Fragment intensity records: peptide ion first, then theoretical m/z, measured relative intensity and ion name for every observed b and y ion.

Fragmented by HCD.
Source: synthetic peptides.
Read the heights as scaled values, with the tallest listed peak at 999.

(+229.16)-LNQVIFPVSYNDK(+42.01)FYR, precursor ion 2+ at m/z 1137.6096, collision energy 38
1931.965(10) <y15>
1689.864(20) <y13>
1590.795(90) <y12>
1477.711(140) <y11>
1330.643(270) <y10>
1233.590(30) <y9>
1227.730(10) <b9>
1140.698(30) <b8>
1134.521(70) <y8>
1047.489(30) <y7>
944.577(280) <b6>
884.426(40) <y6>
797.508(579) <b5>
770.383(40) <y5>
684.424(909) <b4>
655.356(739) <y4>
585.356(999) <b3>
485.251(70) <y3>
457.297(440) <b2>
343.254(450) <b1>
338.182(60) <y2>
175.119(250) <y1>

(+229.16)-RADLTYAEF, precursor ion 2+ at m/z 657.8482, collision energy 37
1149.610(152) <b8>
1020.568(329) <b7>
949.530(556) <b6>
786.467(582) <b5>
685.419(202) <b4>
575.309(531) <b8++>
572.335(695) <b3>
510.787(822) <b7++>
475.269(999) <b6++>
457.308(25) <b2>
393.737(670) <b5++>
386.271(126) <b1>
343.213(164) <b4++>
295.129(38) <y2>
166.086(683) <y1>

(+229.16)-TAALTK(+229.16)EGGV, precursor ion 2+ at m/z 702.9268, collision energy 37
1074.636(400) <y9>
1003.599(270) <y8>
932.561(280) <y7>
819.477(440) <y6>
718.430(340) <y5>
687.424(350) <b5>
644.387(390) <b9++>
615.877(330) <b8++>
587.366(999) <b7++>
586.376(619) <b4>
522.845(480) <b6++>
473.292(869) <b3>
402.255(769) <b2>
361.172(10) <y4>
331.218(909) <b1>
175.108(20) <y2>

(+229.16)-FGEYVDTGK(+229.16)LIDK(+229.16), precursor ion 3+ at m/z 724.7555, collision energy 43
1347.825(20) <y8>
1232.798(10) <y7>
1131.750(20) <y6>
1098.531(20) <b8>
1041.509(30) <b7>
940.461(240) <b6>
898.995(60) <b12++>
898.514(30) <y12++>
841.482(20) <b11++>
825.434(90) <b5>
805.482(30) <y10++>
784.940(40) <b10++>
728.398(100) <b9++>
726.366(220) <b4>
723.950(20) <y9++>
717.471(140) <y4>
674.416(30) <y8++>
616.903(160) <y7++>
604.387(170) <y3>
566.379(30) <y6++>
563.303(450) <b3>
537.868(20) <y5++>
491.303(240) <y2>
434.260(150) <b2>
377.239(250) <b1>
376.276(999) <y1>

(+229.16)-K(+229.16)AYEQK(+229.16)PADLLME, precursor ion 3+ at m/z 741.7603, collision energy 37
1078.630(64) <b5>
973.090(97) <b11++>
950.571(97) <b4>
916.548(258) <b10++>
860.006(999) <b9++>
821.529(64) <b3>
802.492(64) <b8++>
718.447(290) <b6++>
658.465(32) <b2>
587.428(129) <b1>
539.818(64) <b5++>
475.789(161) <b4++>
411.268(97) <b3++>
329.736(64) <b2++>
294.218(97) <b1++>
279.101(258) <y2>
148.060(193) <y1>

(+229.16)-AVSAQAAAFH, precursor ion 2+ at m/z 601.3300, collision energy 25
1046.583(450) <b9>
901.453(10) <y9>
899.515(480) <b8>
828.478(220) <b7>
802.384(20) <y8>
757.441(110) <b6>
686.403(80) <b5>
558.345(40) <b4>
516.257(30) <y5>
487.308(20) <b3>
445.219(50) <y4>
400.276(50) <b2>
374.182(140) <y3>
303.145(440) <y2>
301.207(30) <b1>
156.077(999) <y1>

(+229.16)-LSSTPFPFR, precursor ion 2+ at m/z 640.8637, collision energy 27
938.473(764) <y8>
862.487(999) <b6>
851.441(141) <y7>
663.361(423) <y5>
618.366(717) <b4>
517.318(165) <b3>
430.286(223) <b2>
419.240(212) <y3>
343.254(729) <b1>
175.119(881) <y1>